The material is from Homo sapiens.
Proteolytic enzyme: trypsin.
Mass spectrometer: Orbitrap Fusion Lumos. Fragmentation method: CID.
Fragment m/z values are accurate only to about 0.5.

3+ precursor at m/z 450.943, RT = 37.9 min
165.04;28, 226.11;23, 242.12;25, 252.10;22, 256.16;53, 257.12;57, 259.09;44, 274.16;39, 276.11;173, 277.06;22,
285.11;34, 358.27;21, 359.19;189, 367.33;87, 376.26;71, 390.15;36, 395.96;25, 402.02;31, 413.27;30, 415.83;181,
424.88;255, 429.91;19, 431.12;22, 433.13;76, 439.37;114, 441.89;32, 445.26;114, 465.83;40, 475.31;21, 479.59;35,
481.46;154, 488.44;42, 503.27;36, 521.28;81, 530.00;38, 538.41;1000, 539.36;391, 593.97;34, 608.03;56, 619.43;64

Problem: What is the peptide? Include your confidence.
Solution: FQNLDK[TMT6plex]K[TMT6plex]
Est. probability: 0.99

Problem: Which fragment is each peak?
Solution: 376.26 (y1 +K[TMT6plex]); 367.33 (y2 2+ +K[TMT6plex]); 424.88 (y3 2+ +D); 481.46 (y4 2+ +L); 538.41 (y5 2+ +N); 276.11 (b2 +FQ); 390.15 (b3 +N); 503.27 (b4 +L); 488.44 (b6 2+ +DK[TMT6plex]); 359.19 (y1-NH3 or y5 3+); 445.26 (prec-H2O 3+)

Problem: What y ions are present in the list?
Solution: y1, y2, y3, y4 and y5.

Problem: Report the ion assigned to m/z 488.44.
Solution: You are looking at b6 2+ at m/z 488.44, which corresponds to the first 6 residues (FQNLDK), charge 2+.